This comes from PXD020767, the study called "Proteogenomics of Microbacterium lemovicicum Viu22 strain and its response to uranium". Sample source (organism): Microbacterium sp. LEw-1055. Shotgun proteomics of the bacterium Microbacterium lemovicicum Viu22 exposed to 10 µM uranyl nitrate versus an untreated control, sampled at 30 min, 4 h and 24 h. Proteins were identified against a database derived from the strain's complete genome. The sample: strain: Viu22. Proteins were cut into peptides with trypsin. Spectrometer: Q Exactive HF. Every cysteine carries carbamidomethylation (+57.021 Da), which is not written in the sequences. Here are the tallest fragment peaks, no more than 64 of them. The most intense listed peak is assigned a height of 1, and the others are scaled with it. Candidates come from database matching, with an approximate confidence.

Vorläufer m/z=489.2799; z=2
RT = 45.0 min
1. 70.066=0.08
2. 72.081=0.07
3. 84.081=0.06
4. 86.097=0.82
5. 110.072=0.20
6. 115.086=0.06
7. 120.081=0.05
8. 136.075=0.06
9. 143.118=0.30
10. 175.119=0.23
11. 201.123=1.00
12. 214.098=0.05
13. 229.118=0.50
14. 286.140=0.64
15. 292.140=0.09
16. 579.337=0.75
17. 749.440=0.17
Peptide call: DIGIPGHLR - 98%
Modifications: none; Mass error: -0.2 ppm; Share of listed intensity explained: 87%; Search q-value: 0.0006; Residues whose order the peaks leave open: D1-I2, P5-L8
Identified fragments:
1. 70.066=0.08 <Imm-P>
2. 72.081=0.07 <unassigned>
3. 84.081=0.06 <unassigned>
4. 86.097=0.82 <Imm-L/I>
5. 110.072=0.20 <Imm-H>
6. 115.086=0.06 <unassigned>
7. 120.081=0.05 <unassigned>
8. 136.075=0.06 <unassigned>
9. 143.118=0.30 <unassigned>
10. 175.119=0.23 <y1+>
11. 201.123=1.00 <a2+>
12. 214.098=0.05 <unassigned>
13. 229.118=0.50 <b2+>
14. 286.140=0.64 <b3+>
15. 292.140=0.09 <int(PGH)>
16. 579.337=0.75 <y5+>
17. 749.440=0.17 <y7+>